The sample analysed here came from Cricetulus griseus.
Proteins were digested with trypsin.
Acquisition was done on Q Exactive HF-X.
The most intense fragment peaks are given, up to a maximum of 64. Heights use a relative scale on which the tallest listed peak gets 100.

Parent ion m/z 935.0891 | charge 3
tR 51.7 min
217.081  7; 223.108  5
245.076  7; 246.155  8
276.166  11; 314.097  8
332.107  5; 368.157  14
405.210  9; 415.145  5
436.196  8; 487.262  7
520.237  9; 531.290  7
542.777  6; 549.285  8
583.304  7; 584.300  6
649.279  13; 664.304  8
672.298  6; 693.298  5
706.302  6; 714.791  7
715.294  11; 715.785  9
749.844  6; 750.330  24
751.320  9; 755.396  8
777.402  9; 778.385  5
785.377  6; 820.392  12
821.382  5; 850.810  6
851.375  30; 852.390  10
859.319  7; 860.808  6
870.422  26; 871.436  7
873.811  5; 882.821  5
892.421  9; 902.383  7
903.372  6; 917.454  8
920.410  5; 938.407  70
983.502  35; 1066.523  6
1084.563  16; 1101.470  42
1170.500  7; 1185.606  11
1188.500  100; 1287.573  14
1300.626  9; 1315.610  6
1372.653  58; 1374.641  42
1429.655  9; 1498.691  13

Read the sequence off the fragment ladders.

Neutral precursor mass: 2802.245 Da, from m/z 935.0891 at charge 3+.

y series, reading in from the C-terminus, initial value water plus a proton (19.018):
y2 276.166: +257.148 = maybe E + K, or R + T; order not shown
y3 405.210: +129.044 = E
y4 520.237: +115.027 = D
y5 649.279: +129.042 = E
y6 750.330: +101.051 = T
y7 851.375: +101.045 = T
y8 938.407: +87.032 = S
y9 1101.470: +163.063 = Y
y10 1188.500: +87.030 = S
y11 1287.573: +99.073 = V
Whole peptide (MH+) minus the last y ion: 1515.68 = a stretch of undetermined residues

Reading from the N-terminal end, the b series starts at a proton (1.007):
b? 583.304: +582.297 = a stretch of undetermined residues
b? 755.396: +172.092 = maybe A + T; order not shown
b? 870.422: +115.026 = D
b? 983.502: +113.080 = L/I
b? 1084.563: +101.061 = T
b? 1185.606: +101.043 = T
b? 1300.626: +115.020 = a gap consistent with D
b? 1429.655: +129.029 = E

From b 1429.655, y 1287.573 and the neutral mass: 87.03 = S

Sequence with mass gaps: [582.297][172.092]DLTT[115.020]ESVSYSTTEDE[257.148]. Any L could be I.

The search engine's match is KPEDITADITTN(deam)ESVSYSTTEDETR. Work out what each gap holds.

- KPEDI: calculated 582.301, observed 582.297
- TA: calculated 172.085, observed 172.092
- N(deam): calculated 115.027, observed 115.020
- TR: calculated 257.149, observed 257.148
Its calculated mass is 2802.257 Da, and the precursor gives 2802.245.

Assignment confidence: 98%
Assignments: internal TN(deam) 217.081 | internal ED 245.076 | y2 276.166 | internal N(deam)ES-18 314.097 | internal N(deam)ES 332.107 | y3 405.210 | y4 520.237 | b10^2+ 542.777 | b5 583.304 | b11-18^2+ 584.300 | y5 649.279 | b14-18^2+ 749.844 | y6 750.330 | b7 755.396 | y7 851.375 | b8 870.422 | y16-17^2+ 902.383 | y8 938.407 | b9 983.502 | b10 1084.563 | y9 1101.470 | y10-18 1170.500 | b11 1185.606 | y10 1188.500 | y11 1287.573 | b12 1300.626 | b13 1429.655 | b14-18 1498.691